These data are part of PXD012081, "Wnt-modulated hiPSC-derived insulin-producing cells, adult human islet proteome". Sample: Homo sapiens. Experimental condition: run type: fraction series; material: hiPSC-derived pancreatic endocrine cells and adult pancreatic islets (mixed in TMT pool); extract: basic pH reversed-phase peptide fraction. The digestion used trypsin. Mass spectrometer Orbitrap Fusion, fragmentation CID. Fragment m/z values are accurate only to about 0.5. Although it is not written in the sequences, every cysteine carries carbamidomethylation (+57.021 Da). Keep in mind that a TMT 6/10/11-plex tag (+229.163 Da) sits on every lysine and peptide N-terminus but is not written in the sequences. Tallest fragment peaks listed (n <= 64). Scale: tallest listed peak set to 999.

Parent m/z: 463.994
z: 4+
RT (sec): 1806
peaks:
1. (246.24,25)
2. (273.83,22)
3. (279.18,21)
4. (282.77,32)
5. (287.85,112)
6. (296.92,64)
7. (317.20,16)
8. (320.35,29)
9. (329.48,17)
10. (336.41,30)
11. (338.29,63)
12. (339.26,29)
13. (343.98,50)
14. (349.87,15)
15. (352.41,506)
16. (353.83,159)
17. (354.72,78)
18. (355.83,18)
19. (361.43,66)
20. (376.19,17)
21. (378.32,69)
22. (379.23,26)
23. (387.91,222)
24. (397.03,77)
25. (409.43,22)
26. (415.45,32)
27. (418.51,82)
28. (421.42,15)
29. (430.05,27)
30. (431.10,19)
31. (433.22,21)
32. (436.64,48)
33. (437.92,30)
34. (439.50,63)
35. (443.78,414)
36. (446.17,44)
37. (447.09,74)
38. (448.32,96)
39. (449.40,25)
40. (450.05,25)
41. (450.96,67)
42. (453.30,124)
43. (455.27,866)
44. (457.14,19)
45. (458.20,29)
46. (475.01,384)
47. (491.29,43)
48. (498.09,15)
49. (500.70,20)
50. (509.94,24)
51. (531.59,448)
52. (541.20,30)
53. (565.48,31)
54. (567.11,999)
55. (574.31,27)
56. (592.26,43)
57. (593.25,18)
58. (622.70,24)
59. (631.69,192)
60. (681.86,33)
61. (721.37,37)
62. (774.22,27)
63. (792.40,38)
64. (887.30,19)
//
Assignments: 353.83 y6 2+, 418.51 y7 2+ +E, 475.01 y8 2+ +L, 567.11 y10 2+ +AL, 631.69 y11 2+ +E, 681.86 y12 2+ +T, 455.27 y12 3+, 491.29 b2 +NM[Oxidation], 592.26 b3 +T, 721.37 b4 +E, 792.40 b5 +A, 453.30 b6 2+ +L, 531.59 y9 2+ or b12 3+
Best match: NM[Oxidation]TEALLELHGHSR [99%]
Modifications: oxidation on M2; Monoisotopic mass: 1851.9464 Da; Cleavages seen: 7 of 13; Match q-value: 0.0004; Species: Homo sapiens; Precursor neutral mass: 1851.947 Da